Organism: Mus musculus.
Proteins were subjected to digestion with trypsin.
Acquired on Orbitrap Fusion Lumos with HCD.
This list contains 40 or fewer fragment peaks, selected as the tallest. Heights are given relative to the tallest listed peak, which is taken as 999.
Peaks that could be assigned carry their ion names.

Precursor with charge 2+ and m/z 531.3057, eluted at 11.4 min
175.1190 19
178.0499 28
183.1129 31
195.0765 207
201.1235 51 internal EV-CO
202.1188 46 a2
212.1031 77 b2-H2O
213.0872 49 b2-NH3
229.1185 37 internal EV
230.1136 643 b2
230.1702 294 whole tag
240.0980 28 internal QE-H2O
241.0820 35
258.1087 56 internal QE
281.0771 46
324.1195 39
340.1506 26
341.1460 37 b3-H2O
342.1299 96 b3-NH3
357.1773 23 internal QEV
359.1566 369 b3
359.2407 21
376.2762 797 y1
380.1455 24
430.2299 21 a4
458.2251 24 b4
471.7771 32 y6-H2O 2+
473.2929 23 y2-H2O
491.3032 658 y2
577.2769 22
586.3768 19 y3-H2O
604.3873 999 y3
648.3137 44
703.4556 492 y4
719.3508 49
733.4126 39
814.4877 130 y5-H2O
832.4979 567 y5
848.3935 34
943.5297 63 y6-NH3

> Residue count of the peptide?
Length: 7 residues.

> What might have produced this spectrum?
TQEVLDK[+229.1629]
Certainty: secure, 99%

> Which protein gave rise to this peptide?
Long-chain-fatty-acid--CoA ligase 5 (Acsl5, Q8JZR0), residues 511 to 517.

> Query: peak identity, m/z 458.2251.
What appears at m/z 458.2251 is b4, namely the first 4 residues (TQEV), charge 1+.

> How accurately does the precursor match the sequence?
Expected m/z 531.3056; deviation +0.1 ppm.

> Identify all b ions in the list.
b2, b3 and b4.